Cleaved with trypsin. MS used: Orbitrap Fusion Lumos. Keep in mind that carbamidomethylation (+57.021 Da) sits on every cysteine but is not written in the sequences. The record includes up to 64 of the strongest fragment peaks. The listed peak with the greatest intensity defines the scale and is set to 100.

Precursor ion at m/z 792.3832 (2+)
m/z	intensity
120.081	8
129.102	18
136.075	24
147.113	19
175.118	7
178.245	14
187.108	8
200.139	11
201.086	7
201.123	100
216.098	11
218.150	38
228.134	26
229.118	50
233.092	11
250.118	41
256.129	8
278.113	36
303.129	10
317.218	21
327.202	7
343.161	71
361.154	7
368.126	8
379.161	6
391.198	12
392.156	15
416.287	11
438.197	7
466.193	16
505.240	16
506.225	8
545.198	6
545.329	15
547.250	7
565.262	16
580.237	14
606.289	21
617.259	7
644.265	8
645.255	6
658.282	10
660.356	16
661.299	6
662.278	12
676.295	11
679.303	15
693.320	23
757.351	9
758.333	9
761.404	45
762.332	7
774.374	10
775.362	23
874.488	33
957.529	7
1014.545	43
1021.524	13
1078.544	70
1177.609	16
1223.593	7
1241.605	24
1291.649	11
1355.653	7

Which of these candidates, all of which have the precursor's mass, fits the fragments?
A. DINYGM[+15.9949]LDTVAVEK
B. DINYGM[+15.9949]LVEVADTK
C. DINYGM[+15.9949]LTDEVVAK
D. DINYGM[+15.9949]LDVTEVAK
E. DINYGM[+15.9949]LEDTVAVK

Option C: DINYGM[+15.9949]LTDEVVAK.

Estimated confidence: almost certain, 99%
Ion assignments: y1 (147.113), y2 (218.150), y3 (317.218), y4 (416.287), y5 (545.329), y6 (660.356), y7 (761.404), y8 (874.488), y9 (1021.524), y10 (1078.544), y11 (1241.605), y12 (1355.653), b2 (229.118), b3 (343.161), b4 (506.225), y1-18 (129.102), y2-18 (200.139), y9-64 (957.529), y10-64 (1014.545), y11-64 (1177.609), y11-18 (1223.593), y12-64 (1291.649), a2 (201.123), int IN (228.134), int NY-28 (250.118), int NY (278.113), int YGM[+15.9949] (368.126), int INY (391.198), Y immonium (136.075)